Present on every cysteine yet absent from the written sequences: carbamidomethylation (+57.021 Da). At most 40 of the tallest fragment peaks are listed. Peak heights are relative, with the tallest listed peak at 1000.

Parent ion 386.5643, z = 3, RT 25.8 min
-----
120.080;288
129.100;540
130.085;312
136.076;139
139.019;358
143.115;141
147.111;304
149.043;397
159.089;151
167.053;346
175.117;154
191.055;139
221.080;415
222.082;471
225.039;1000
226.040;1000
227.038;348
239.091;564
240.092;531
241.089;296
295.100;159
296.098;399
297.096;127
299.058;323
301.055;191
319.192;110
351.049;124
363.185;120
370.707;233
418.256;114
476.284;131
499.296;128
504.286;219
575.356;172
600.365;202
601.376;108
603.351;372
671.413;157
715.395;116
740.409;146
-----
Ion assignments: F immonium at 120.08; y1-H2O at 129.10; y1-NH3 at 130.09; y1 at 147.11; y3 at 319.19; b6++ at 370.71; y4 at 418.26; b4 at 504.29; a5 at 575.36; b5 at 603.35; b6 at 740.41
Peptide: RFTVVHVTAK
Probability: 0.99
Molecular formula: C53H88N16O13
Calculated monoisotopic mass: 1156.6717 Da
Share of listed intensity explained: 24%
Backbone bonds with an ion: 5 of 9
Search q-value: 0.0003

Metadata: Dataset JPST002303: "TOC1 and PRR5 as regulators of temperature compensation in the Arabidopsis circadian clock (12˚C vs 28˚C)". Sample source (organism): Arabidopsis thaliana. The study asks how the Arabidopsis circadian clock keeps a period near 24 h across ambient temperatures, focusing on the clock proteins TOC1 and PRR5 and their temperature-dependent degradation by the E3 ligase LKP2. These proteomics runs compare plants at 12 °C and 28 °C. The digestion used trypsin. Acquired on Orbitrap Exploris 480 with HCD.